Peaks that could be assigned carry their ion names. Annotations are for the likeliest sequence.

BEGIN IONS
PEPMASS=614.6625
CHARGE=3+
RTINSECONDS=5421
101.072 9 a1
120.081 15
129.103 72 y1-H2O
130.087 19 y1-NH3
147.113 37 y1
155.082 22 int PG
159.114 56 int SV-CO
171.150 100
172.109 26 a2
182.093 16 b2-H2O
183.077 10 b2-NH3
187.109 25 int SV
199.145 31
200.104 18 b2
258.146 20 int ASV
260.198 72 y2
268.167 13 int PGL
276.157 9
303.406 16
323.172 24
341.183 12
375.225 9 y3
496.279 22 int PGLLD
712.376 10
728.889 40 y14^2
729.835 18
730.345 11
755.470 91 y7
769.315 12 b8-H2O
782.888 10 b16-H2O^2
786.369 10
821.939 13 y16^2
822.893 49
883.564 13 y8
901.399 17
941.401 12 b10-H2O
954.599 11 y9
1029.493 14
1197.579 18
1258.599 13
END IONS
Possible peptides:
1. QASVGDNDTAKPGLLDLK, probability 90%
Modifications: none; Formula: C78H132N22O29; Calculated mass: 1840.9531 Da; Mass error: +6.8 ppm; Explained intensity: 64%; Bond coverage: 8 of 17; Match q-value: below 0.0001; Protein match: Acyl-CoA-binding protein homolog (Acbp2, P42281); Protein positions: 34-51; Taxon: Drosophila melanogaster; Neutral mass: 1840.966 Da

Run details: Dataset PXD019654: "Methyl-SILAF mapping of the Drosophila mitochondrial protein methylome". Sample origin: Drosophila melanogaster. Enzymatic digestion was performed using trypsin. Fragmented by HCD.